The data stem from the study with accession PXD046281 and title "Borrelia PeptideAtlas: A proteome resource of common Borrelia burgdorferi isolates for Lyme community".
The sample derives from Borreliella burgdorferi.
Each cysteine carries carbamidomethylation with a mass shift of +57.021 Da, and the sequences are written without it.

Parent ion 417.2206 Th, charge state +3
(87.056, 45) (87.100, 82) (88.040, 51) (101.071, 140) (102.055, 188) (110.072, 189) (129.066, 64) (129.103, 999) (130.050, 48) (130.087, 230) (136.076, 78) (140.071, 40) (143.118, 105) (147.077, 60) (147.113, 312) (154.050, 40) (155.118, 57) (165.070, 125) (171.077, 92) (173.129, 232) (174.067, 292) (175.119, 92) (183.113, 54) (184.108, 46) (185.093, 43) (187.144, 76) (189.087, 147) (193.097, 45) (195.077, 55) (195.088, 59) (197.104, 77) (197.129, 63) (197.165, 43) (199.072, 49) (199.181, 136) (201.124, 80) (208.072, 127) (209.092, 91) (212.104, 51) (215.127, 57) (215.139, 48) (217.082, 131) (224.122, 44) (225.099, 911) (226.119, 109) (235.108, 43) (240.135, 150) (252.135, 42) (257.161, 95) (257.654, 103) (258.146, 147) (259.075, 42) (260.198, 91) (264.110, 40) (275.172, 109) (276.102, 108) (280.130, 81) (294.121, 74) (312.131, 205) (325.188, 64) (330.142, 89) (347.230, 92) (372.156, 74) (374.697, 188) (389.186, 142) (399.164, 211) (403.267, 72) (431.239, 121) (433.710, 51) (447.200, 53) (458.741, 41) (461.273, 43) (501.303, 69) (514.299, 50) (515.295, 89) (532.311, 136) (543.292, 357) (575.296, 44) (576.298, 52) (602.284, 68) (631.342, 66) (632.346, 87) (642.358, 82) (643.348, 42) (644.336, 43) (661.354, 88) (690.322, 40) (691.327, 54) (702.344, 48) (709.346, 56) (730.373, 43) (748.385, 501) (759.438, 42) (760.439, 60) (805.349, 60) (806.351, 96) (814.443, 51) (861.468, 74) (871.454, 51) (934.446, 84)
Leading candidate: M(+15.99)QLISEEKQK
Probability: 0.99
Competing matches: none
PTMs: oxidation on M1 | Theoretical neutral mass: 1248.6384 Da | Bonds covered: 8 of 9 | Neutral mass: 1248.640 Da | Stretches of unproven order: M1-Q2
Matched peaks:
- 101.071: immonium Q
- 102.055: immonium E
- 129.103: y1-H2O+
- 130.087: y1-NH3+
- 147.113: y1+
- 212.104: b2-CH4SO+
- 257.161: y2-H2O+
- 257.654: y4-H2O++
- 258.146: y2-NH3+
- 259.075: b2-NH3+
- 275.172: y2+
- 276.102: b2+
- 325.188: b3-CH4SO+
- 372.156: b3-NH3+
- 374.697: y6++
- 389.186: b3+
- 403.267: y3+
- 431.239: y7++
- 514.299: y4-H2O+
- 532.311: y4+
- 543.292: y9-NH3++
- 643.348: y5-H2O+
- 661.354: y5+
- 730.373: y6-H2O+
- 748.385: y6+
- 861.468: y7+